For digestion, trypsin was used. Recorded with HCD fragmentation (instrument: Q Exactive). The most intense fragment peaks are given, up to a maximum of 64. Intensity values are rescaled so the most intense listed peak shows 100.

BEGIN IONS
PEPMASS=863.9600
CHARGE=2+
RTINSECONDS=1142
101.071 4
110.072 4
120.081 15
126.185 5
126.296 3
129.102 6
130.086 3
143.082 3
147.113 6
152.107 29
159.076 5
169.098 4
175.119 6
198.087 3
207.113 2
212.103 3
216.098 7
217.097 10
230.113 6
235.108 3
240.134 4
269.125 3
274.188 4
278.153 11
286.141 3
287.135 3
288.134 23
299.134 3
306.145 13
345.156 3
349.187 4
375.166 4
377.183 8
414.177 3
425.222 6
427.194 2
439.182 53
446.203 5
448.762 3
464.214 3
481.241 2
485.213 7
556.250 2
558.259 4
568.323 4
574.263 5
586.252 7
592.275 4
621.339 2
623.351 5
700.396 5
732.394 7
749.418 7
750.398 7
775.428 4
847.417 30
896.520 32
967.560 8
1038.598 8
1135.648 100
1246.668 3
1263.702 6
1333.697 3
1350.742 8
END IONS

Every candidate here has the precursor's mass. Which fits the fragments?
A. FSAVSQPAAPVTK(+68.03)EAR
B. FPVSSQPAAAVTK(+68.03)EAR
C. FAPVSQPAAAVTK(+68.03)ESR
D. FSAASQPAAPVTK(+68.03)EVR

D, FSAASQPAAPVTK(+68.03)EVR. Tally of matched b and y ions: 3 for A, 1 for B, 1 for C and 15 for D.

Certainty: very high
Fragment matches: y1+ at 175.119, y2+ at 274.188, y5+ at 700.396, y7+ at 896.520, y8+ at 967.560, y9+ at 1038.598, y10+ at 1135.648, y10++ at 568.323, y11+ at 1263.702, y12+ at 1350.742, b2+ at 235.108, b3+ at 306.145, b4+ at 377.183, b5+ at 464.214, b6+ at 592.275, y11-NH3+ at 1246.668, y11-H2O++ at 623.351, b2-H2O+ at 217.097, b3-H2O+ at 288.134, b5-H2O+ at 446.203, b6-H2O+ at 574.263, a2+ at 207.113, a3+ at 278.153, a4+ at 349.187, internal-AA at 143.082, internal-SA at 159.076, internal-PA at 169.098, internal-SQ-H2O at 198.087, internal-SAA-H2O at 212.103, internal-SQ at 216.098, internal-SAA at 230.113, internal-PAA at 240.134, internal-ASQ-H2O at 269.125, internal-ASQ at 287.135, immonium Q at 101.071, immonium F at 120.081